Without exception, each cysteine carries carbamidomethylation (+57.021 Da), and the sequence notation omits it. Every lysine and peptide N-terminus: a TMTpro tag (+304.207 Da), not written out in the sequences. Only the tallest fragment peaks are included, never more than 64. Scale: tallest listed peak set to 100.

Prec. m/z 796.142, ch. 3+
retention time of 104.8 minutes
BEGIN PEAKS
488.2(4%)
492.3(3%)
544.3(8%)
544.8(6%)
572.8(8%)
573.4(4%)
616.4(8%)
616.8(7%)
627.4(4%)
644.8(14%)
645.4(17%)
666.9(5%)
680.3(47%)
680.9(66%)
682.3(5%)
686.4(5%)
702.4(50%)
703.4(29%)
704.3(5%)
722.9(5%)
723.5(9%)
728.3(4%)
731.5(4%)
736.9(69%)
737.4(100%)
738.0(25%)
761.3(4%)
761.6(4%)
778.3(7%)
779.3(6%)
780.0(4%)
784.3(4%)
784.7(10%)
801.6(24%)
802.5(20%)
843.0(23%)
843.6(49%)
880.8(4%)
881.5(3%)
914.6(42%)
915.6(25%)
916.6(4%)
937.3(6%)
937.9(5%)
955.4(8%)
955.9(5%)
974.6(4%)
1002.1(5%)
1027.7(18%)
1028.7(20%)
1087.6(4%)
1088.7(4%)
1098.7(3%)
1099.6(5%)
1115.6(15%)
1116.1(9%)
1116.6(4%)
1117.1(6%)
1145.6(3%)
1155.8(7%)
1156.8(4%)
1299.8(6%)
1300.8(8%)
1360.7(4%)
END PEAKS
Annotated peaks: 492.3: y4 | 702.4: y6 | 801.6: y7 | 914.6: y8 | 1027.7: y9 | 1098.7: y10 | 1155.8: y11 | 1299.8: y13 | 974.6: b6 | 1087.6: b7 | 544.3: b7 2+ | 572.8: b8 2+ | 616.4: b9 2+ | 644.8: b10 2+ | 680.3: b11 2+ | 737.4: b12 2+ | 784.7: b13-H2O 2+ | 843.0: b14 2+ or y17 2+ | 915.6: y8 isotope | 1156.8: y11 isotope
Rank 1: REIEAALGSGALIVPLFIGR (prob. 0.99)
Mods: only the fixed ones; Chemical formula: C103[13C]7H185N27[15N]2O29; Intensity explained: 46%; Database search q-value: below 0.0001; From protein: TIR domain-containing protein (KY5_1256, A0A291Q477); Position in protein: 91-110; Neutral mass: 2385.404 Da; Residues whose order the peaks leave open: R1-A6, P15-L16, F17-R20

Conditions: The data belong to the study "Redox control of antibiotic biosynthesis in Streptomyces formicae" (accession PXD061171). Species of origin: Streptomyces formicae. The proteins were cleaved with trypsin. Mass spectrometer: Orbitrap Eclipse. Fragmentation method: CID. Fragment m/z values are accurate only to about 0.5.